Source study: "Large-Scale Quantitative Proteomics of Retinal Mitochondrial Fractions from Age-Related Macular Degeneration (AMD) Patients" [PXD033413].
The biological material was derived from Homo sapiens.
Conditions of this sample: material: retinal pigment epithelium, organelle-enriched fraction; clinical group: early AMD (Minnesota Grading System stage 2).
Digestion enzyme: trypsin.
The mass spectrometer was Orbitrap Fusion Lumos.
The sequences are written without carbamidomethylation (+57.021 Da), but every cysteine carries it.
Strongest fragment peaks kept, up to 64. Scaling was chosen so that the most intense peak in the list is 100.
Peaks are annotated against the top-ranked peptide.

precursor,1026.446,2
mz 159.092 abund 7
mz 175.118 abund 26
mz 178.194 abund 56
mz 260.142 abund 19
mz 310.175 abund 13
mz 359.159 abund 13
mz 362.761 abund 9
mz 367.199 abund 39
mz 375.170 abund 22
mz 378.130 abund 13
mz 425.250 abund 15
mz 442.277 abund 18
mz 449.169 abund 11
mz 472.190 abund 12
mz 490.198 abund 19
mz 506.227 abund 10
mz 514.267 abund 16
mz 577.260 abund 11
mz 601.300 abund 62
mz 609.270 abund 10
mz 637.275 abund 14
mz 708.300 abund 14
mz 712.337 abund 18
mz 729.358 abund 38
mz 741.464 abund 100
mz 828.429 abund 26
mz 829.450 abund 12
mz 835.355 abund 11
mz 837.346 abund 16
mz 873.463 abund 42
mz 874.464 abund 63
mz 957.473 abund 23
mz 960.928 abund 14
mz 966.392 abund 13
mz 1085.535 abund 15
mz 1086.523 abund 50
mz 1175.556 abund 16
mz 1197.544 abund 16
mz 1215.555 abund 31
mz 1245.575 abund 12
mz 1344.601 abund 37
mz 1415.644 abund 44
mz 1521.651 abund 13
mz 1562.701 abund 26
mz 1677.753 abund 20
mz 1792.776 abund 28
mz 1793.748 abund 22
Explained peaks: y2 +YK = 310.175; y3 +G = 367.199; y4 +F = 514.267; y5 +S = 601.300; y6 +Q = 729.358; y7 +V = 828.429; y8 +E = 957.473; y9 +E = 1086.523; y10 +E = 1215.555; y11 +E = 1344.601; y12 +A = 1415.644; y13 +F = 1562.701; y14 +D = 1677.753; y15 +D = 1792.776; y16++ +K = 960.928; b2 +MK = 260.142; b3 +D = 375.170; b4 +D = 490.198; b5 +F = 637.275; b6 +A = 708.300; b7 +E = 837.346; b8 +E = 966.392; y6-NH3 = 712.337; y10-H2O = 1197.544; b4-H2O = 472.190; a5 = 609.270; KDD internal = 359.159; DDF internal = 378.130; DDFA internal = 449.169; KDDF internal = 506.227
Peptide matches:
- MKDDFAEEEEVQSFGYK	firm, 99%
Explained intensity: 60%
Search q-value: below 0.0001
Organism: Homo sapiens
Measured neutral mass: 2050.877 Da